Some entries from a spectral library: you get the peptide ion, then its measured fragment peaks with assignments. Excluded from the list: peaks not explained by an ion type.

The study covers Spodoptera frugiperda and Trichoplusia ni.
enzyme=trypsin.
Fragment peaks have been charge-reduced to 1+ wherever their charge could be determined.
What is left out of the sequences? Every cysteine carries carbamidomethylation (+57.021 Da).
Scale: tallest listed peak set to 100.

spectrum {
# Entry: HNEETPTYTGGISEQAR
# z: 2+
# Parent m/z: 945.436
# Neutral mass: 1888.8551
mz;int;ion
110.071;80.0;immonium H
175.119;9.6;y1
224.114;4.0;a2
235.082;11.3;b2-NH3
244.093;9.0;int(NE)
252.109;59.6;b2
363.140;17.8;b3-H2O
364.128;4.0;b3-NH3
373.136;6.2;int(NEE)
374.214;7.5;y3
381.151;12.8;b3
482.199;4.0;a4
493.169;3.4;b4-NH3
510.194;18.0;b4
583.247;4.9;a5
590.289;7.0;y5
593.228;19.5;b5-H2O
611.240;13.7;b5
760.393;3.8;y7
817.416;13.7;y8
918.463;16.8;y9
1081.524;10.3;y10
1182.576;7.3;y11
1262.606;4.9;y12-NH3
1279.626;100.0;y12
1380.673;22.9;y13
1491.703;3.9;y14-H2O
1509.716;14.9;y14
1620.752;4.2;y15-H2O
1638.757;21.8;y15
1752.803;14.8;y16
}
Reliability: 0.99

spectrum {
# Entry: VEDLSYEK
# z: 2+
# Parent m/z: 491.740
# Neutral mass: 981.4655
mz;int;ion
129.102;100.0;y1-H2O
130.087;41.7;y1-NH3
136.076;89.9;immonium Y
147.113;67.6;y1
201.123;70.1;a2
229.117;21.5;b2
258.145;23.2;y2-H2O
276.158;15.3;y2
439.221;16.8;y3
526.252;19.5;y4
754.352;31.6;y6
}
Reliability: 0.99

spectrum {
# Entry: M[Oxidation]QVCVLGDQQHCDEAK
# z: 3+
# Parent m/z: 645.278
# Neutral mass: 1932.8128
mz;int;ion
110.072;22.4;immonium H
129.102;61.4;y1-H2O
130.086;35.4;y1-NH3
133.043;23.0;immonium C(cam)
147.113;51.5;y1
200.139;14.1;y2-H2O
212.103;32.1;b2-CH4SO
218.150;58.7;y2
232.112;93.6;int(VC-CO)
259.075;32.8;b2-NH3
260.106;100.0;int(VC)
276.101;78.5;b2
311.171;29.4;b3-CH4SO
329.182;19.6;y3-H2O
347.195;12.5;y3
359.175;21.4;int(VCV)
373.191;12.1;int(CVL)
375.170;48.5;b3
462.220;13.5;y4
499.704;17.0;y8-NH3++
622.250;37.3;y5
759.307;58.2;y6
870.341;12.7;y7-NH3
998.403;16.5;y8-NH3
1187.474;96.8;y10
1283.536;11.6;y11-NH3
1300.559;93.3;y11
1559.659;16.8;y13
}
Reliability: 0.99

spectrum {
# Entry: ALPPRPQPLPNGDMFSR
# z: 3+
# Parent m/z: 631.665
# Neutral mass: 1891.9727
mz;int;ion
120.081;25.2;immonium F
157.134;58.7;a2
175.119;16.8;y1
185.129;14.7;b2
212.103;29.6;int(PN)
325.187;15.2;int(LPN)
351.214;6.5;int(PPR)
540.259;25.9;y4
576.325;72.8;int(PPRPQ)
673.378;34.9;int(PPRPQP)
689.408;6.1;int(PRPQPL)
712.308;8.9;y6
826.351;11.1;y7
906.379;9.4;y8-NH3
923.403;73.1;y8
1358.659;8.6;y12
1611.804;26.0;y14
1691.834;14.7;y15-NH3
1708.857;100.0;y15
}
Reliability: 0.99

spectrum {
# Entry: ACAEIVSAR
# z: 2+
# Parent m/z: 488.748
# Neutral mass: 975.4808
mz;int;ion
133.043;6.9;immonium C(cam)
158.092;6.5;y1-NH3
175.119;23.9;y1
201.087;8.8;int(AE)
204.080;29.4;a2
229.130;4.0;y2-NH3
232.075;41.2;b2
246.156;3.9;y2
258.145;4.7;int(VSA)
303.112;10.2;b3
314.171;11.0;int(AEI)
316.162;11.2;y3-NH3
333.188;17.9;y3
361.117;9.6;int(CAE)
413.240;3.3;int(AEIV)
415.229;4.6;y4-NH3
432.256;33.1;y4
545.341;40.9;y5
656.371;6.5;y6-H2O
674.383;44.5;y6
727.407;5.4;y7-H2O
745.420;100.0;y7
}
Reliability: 0.99

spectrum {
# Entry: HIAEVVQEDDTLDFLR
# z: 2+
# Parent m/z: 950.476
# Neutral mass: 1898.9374
mz;int;ion
110.072;60.3;immonium H
120.081;5.6;immonium F
175.119;17.3;y1
185.129;3.3;int(IA)
201.087;3.5;int(AE)
223.155;100.0;a2
251.150;63.5;b2
271.173;3.5;y2-NH3
300.155;2.5;int(AEV)
304.176;24.0;b3-H2O
314.170;5.5;int(IAE)
322.187;8.6;b3
423.233;2.5;a4
435.272;33.7;y3
451.230;18.7;b4
522.303;7.2;a5
550.298;16.9;b5
649.366;5.0;b6
764.430;22.3;y6
879.458;15.3;y7
994.482;8.0;y8
1123.528;9.7;y9
1233.577;3.0;y10-H2O
1234.565;8.7;y10-NH3
1251.586;13.3;y10
1350.652;28.5;b12
1449.722;14.1;y12
1578.761;8.5;y13
1649.801;58.6;y14
1762.893;2.7;y15
}
Reliability: 0.99